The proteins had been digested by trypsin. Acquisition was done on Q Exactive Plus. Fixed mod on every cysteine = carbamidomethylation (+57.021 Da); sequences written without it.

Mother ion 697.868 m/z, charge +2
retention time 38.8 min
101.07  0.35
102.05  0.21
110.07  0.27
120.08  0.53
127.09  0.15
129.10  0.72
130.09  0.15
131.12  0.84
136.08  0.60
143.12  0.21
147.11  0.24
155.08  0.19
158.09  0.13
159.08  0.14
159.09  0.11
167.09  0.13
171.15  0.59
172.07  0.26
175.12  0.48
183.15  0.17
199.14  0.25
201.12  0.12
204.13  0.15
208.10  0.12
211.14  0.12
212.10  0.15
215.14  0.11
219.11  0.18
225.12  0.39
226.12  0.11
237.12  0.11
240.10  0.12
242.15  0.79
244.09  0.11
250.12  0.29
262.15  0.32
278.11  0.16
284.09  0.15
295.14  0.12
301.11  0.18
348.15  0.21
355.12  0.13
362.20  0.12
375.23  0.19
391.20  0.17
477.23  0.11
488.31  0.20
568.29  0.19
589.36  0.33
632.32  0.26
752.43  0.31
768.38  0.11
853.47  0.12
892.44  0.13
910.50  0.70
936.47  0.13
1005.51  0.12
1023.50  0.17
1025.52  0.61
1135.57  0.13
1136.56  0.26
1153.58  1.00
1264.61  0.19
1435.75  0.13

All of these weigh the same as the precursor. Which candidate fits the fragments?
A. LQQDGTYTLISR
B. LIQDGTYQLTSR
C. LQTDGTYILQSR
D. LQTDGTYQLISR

A.

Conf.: very high
Fragment ions:
- 101.07: imm Q
- 136.08: imm Y
- 158.09: y1-NH3+
- 159.08: GT internal
- 175.12: y1+
- 201.12: IS internal
- 215.14: TL internal
- 225.12: b2-NH3+
- 242.15: b2+
- 244.09: QD internal
- 262.15: y2+
- 301.11: QDG internal
- 375.23: y3+
- 488.31: y4+
- 568.29: y10-H2O++
- 589.36: y5+
- 632.32: y11-H2O++
- 752.43: y6+
- 853.47: y7+
- 910.50: y8+
- 1025.52: y9+
- 1135.57: y10-H2O+
- 1136.56: y10-NH3+
- 1153.58: y10+
- 1264.61: y11-NH3+